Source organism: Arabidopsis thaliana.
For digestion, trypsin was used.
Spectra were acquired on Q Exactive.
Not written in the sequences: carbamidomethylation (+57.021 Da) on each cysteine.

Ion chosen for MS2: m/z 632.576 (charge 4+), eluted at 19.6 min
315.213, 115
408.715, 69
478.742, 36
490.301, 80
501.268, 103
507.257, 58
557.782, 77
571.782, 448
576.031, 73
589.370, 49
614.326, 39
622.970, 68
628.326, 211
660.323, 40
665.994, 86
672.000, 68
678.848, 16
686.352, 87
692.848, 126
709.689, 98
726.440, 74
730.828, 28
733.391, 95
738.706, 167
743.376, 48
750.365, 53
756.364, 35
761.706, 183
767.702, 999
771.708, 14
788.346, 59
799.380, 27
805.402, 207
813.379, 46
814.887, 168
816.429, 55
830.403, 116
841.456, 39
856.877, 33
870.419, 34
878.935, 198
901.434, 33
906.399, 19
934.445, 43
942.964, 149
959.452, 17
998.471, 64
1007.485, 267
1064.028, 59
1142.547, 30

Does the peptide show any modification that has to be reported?
Nope.

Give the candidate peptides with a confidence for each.
IISSIEQKEESRGNDDHVTTIR
Probability: 99%

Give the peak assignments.
y4+ 490.301; y5+ +V 589.370; y7+ +DH 841.456; y8++ +D 478.742; y13++ 750.365; y14++ +E 814.887; y15++ +K 878.935; y16++ +Q 942.964; y17++ +E 1007.485; y17+++ 672.000; y18++ +I 1064.028; y18+++ 709.689; y19+++ +S 738.706; y20+++ +S 767.702; y20++++ 576.031; y21+++ +I 805.402; b16++ 901.434; y15-NH3++ 870.419; y16-NH3++ 934.445; y20-NH3++ 1142.547; precursor-NH3++++ 628.326